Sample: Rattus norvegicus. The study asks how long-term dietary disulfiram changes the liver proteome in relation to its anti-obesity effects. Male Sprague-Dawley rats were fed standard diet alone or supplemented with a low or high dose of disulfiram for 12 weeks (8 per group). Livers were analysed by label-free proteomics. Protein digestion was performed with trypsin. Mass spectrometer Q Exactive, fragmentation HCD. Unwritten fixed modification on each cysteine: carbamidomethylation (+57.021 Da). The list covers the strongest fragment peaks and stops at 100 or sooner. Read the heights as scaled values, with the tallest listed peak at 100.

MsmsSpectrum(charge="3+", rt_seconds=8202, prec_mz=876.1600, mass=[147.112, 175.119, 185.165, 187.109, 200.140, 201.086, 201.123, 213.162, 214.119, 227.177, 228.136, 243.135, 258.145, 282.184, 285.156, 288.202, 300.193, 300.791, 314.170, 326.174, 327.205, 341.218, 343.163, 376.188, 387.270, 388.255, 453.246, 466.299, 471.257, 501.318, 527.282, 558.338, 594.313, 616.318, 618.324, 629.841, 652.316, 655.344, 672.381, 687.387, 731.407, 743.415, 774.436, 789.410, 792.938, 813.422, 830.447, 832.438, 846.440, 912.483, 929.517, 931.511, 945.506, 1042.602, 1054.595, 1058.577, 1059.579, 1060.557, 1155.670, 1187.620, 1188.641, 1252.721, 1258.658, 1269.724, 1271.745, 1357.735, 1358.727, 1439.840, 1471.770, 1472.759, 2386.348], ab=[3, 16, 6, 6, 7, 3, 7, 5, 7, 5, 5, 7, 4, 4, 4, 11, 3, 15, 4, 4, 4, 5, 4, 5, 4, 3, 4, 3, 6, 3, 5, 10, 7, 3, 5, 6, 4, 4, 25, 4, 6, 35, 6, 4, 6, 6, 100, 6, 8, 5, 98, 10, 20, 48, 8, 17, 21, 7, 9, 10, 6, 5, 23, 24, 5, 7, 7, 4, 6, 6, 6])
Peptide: KNEVFLDVIEAVNLLVSANGNVLR
Probability: 99%
Modified residues: none; Error: +3.5 ppm; Share of listed intensity explained: 84%; Cleavages seen: 20 of 23; Order taken from the database: K1-V4
Fragment assignments: y8 at 830.447 | y9 at 929.517 | y10 at 1042.602 | y7 at 743.415 | y6 at 672.381 | y12 at 1269.724 | b11 at 1258.658 | b9 isotope at 1059.579 | b8 at 945.506 | b9 at 1058.577 | y1 at 175.119 | y2 at 288.202 | y5 at 558.338 | b10 at 1187.620 | y11 at 1155.670 | b7 at 846.440 | VN internal at 214.119 | NL-CO internal at 200.140 | b10 2+ at 594.313 | b12 at 1357.735 | IE internal at 243.135 | y8-NH3 at 813.422 | VS internal at 187.109 | b4 at 471.257 | b11 2+ at 629.841 | b6 at 731.407 | b14 2+ at 792.938 | b13 at 1471.770 | VI-CO internal at 185.165 | y9-NH3 at 912.483 | NL internal at 228.136 | EVF internal at 376.188 | LL internal at 227.177 | VI internal at 213.162 | y12-NH3 at 1252.721 | NLL internal at 341.218 | b5 at 618.324 | y3 at 387.270 | AVN internal at 285.156 | b4-H2O at 453.246 | NEV internal at 343.163 | y14 at 1439.840 | y6-NH3 at 655.344 | IEA internal at 314.170 | VSA internal at 258.145 | LVS-H2O internal at 282.184 | VNL internal at 327.205 | y4 at 501.318 | EA internal at 201.086 | LVS internal at 300.193